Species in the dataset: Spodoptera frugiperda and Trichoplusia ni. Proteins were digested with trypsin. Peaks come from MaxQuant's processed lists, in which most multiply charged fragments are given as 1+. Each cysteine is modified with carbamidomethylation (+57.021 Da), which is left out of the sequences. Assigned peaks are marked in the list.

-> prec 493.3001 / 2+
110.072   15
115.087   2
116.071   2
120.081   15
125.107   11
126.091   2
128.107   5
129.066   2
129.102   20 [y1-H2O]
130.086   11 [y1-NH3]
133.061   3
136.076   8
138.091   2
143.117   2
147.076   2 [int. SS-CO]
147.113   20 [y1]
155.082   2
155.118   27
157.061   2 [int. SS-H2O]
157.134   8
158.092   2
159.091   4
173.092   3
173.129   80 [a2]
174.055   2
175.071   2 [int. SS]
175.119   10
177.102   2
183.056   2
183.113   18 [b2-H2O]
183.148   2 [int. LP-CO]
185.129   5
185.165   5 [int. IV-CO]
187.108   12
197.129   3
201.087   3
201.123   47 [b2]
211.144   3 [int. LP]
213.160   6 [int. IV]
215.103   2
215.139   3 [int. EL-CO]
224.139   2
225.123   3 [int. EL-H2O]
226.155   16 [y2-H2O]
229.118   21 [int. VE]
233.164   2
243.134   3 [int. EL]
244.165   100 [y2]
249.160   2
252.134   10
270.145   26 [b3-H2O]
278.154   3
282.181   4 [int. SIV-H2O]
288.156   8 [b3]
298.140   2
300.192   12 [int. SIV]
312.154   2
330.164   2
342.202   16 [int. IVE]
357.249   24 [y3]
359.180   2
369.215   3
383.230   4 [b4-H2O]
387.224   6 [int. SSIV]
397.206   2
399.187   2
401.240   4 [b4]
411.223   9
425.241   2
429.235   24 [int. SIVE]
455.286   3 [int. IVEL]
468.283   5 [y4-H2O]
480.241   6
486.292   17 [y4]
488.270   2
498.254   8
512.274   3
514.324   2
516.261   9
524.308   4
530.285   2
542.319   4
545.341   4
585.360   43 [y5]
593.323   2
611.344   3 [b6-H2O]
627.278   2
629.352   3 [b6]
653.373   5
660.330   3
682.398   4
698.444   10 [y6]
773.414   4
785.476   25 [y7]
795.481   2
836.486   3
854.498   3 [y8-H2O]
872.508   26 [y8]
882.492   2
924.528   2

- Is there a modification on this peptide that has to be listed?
  Negative.

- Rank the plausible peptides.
  LSSIVELPK
How sure: 0.99
Alternatives: none in contention

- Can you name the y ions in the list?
  y1, y2, y3, y4, y5, y6, y7 and y8.

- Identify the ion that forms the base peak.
  mz=244.165; ion=y2; description=the last 2 residues (PK), charge 1+

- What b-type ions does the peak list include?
  b2, b3, b4 and b6.

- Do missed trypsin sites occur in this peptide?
  No, none.